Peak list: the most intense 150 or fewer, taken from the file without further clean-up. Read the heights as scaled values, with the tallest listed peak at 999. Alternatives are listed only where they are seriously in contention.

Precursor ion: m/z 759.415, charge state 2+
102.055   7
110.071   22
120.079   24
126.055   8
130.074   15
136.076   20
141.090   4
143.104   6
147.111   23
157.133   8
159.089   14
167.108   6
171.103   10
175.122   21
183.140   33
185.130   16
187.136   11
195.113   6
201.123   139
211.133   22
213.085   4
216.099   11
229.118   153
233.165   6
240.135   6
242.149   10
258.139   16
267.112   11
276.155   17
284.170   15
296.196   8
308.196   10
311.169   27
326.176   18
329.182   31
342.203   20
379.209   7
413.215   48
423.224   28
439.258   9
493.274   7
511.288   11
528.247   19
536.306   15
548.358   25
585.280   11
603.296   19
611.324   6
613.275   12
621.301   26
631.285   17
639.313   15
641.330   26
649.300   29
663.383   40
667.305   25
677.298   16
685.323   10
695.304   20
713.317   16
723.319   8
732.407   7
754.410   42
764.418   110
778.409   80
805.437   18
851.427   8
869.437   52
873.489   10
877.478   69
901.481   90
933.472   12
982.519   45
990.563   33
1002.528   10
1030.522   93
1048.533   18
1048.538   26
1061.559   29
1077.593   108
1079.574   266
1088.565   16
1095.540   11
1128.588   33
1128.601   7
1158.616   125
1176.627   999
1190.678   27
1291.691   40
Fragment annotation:
ion	m/z
E immonium	102.055
H immonium	110.071
y1	147.111
int PP	195.113
a2	201.123
b2	229.118
y2	276.155
int IPP	308.196
b3	342.203
y3	413.215
int PPLD	423.224
b4	439.258
y4	528.247
b5	536.306
y5	641.330
y6	754.410
b7	764.418
y7-H2O	851.427
y7	869.437
y8	982.519
y9-H2O	1061.559
y9	1079.574
y10-H2O	1158.616
y10	1176.627
Leading candidate: DLIPPLDILDHEK [99%]
Mods: none | Intensity explained: 61% | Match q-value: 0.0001 | Neutral mass: 1516.815 Da | Order taken from the database: D1-L2

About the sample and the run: The proteins underwent trypsin digestion.